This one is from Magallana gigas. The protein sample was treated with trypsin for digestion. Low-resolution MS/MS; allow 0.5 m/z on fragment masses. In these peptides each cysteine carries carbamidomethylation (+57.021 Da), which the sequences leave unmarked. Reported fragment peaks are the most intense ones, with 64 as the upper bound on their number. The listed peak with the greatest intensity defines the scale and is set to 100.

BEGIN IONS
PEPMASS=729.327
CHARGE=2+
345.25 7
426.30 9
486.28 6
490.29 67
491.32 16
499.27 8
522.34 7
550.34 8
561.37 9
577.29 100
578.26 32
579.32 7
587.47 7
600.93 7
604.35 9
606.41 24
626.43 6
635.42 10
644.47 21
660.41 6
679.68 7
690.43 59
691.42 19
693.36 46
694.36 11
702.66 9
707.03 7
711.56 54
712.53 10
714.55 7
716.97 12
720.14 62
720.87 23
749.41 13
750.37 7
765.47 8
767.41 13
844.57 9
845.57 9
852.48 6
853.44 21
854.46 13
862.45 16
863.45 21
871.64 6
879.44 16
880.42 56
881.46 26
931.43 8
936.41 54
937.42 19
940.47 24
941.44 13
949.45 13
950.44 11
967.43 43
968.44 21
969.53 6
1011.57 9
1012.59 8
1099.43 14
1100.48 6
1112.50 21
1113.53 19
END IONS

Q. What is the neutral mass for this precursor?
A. Evaluating 2 × (m/z − 1.00728) gives 1456.639 Da.

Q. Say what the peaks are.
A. 522.34 b5, 550.34 y9++, 561.37 b6-H2O, 600.93 y10++, 606.41 y5, 644.47 y11++, 693.36 y6, 694.36 y6 M+1, 720.14 p-H2O++, 765.47 b7, 852.48 b8, 862.45 y7-NH3, 879.44 y7, 936.41 y8, 937.42 y8 M+1, 1099.43 y9, 1100.48 y9 M+1

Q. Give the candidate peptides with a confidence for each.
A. VASTYGWSGNMER - secure